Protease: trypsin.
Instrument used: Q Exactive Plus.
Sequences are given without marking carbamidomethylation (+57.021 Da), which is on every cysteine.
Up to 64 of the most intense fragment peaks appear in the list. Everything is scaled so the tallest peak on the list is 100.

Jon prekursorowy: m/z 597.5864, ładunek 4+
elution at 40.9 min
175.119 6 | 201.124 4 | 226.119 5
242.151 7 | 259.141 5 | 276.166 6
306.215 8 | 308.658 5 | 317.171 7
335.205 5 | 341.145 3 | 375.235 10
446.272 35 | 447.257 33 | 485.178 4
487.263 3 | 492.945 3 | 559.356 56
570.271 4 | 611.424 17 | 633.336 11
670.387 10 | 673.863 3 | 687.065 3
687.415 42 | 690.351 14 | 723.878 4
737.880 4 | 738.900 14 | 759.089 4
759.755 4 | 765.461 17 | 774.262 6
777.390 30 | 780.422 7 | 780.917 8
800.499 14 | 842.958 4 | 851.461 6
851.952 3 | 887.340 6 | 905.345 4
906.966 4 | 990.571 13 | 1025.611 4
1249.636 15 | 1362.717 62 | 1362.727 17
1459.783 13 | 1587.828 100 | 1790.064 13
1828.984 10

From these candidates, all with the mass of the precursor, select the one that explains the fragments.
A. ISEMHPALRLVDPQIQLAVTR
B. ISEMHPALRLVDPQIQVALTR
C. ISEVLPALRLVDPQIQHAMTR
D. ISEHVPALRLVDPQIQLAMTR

A fits best. Matched b and y ion counts: 15 for A, 13 for B, 3 for C and 3 for D.

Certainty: firm, 99%
Peaks accounted for: 175.119 -> y1, 201.124 -> b2, 226.119 -> int PQ, 242.151 -> int QI, 259.141 -> y2-NH3, 276.166 -> y2, 335.205 -> y6-H2O++, 341.145 -> int DPQ, 375.235 -> y3, 446.272 -> y4, 485.178 -> int SEMH, 487.263 -> b13+++, 559.356 -> y5, 670.387 -> y6-NH3, 687.415 -> y6, 800.499 -> y7, 1025.611 -> y9, 1362.717 -> b12, 1459.783 -> b13, 1587.828 -> b14, 1790.064 -> y16, 1828.984 -> b16